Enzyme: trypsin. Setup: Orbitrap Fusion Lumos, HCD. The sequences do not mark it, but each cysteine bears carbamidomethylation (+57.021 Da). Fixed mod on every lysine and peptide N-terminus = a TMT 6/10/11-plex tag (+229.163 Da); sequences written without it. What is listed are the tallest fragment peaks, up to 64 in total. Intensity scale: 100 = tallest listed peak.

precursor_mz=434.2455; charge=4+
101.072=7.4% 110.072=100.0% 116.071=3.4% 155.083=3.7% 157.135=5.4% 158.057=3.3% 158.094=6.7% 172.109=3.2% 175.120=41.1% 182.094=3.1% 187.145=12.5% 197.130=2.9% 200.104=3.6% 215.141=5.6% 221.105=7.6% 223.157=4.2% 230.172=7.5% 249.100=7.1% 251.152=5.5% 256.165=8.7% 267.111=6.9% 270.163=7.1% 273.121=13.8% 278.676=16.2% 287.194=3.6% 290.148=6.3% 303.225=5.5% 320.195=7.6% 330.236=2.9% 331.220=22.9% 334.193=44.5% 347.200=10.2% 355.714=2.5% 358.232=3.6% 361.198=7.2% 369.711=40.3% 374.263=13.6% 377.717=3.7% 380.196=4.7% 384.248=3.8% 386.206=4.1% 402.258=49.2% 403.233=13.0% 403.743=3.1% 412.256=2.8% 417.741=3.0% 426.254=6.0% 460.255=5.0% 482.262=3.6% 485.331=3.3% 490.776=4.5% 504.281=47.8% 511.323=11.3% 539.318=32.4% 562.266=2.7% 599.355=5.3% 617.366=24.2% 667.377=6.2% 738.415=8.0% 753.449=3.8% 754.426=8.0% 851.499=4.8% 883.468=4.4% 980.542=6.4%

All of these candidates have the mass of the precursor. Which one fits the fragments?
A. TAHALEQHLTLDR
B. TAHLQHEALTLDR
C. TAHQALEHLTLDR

Answer C: TAHQALEHLTLDR. Series b and y, matched ions: 13 for A, 9 for B and 20 for C.

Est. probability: 0.99
Peak identities: 101.072 -> imm(Q); 110.072 -> imm(H); 158.094 -> y1-NH3; 172.109 -> int(QA-CO); 175.120 -> y1; 187.145 -> int(LT-CO); 197.130 -> int(LT-H2O); 200.104 -> int(QA); 215.141 -> int(LT); 223.157 -> int(HL-CO); 230.172 -> whole tag; 249.100 -> int(EH-H2O); 251.152 -> int(HL); 267.111 -> int(EH); 270.163 -> b3²⁺; 273.121 -> y2-NH3; 290.148 -> y2; 303.225 -> a1; 331.220 -> b1; 334.193 -> b4²⁺; 361.198 -> b5-NH3²⁺; 369.711 -> b5²⁺; 374.263 -> a2; 377.717 -> y6²⁺; 380.196 -> int(LEH); 384.248 -> b2-H2O; 386.206 -> y3-NH3; 402.258 -> b2; 403.233 -> y3; 417.741 -> b6-NH3²⁺; 426.254 -> b6²⁺; 482.262 -> b7-NH3²⁺; 490.776 -> b7²⁺; 504.281 -> y4; 511.323 -> a3; 539.318 -> b3; 599.355 -> y5-H2O; 617.366 -> y5; 667.377 -> b4; 738.415 -> b5; 754.426 -> y6; 851.499 -> b6; 883.468 -> y7; 980.542 -> b7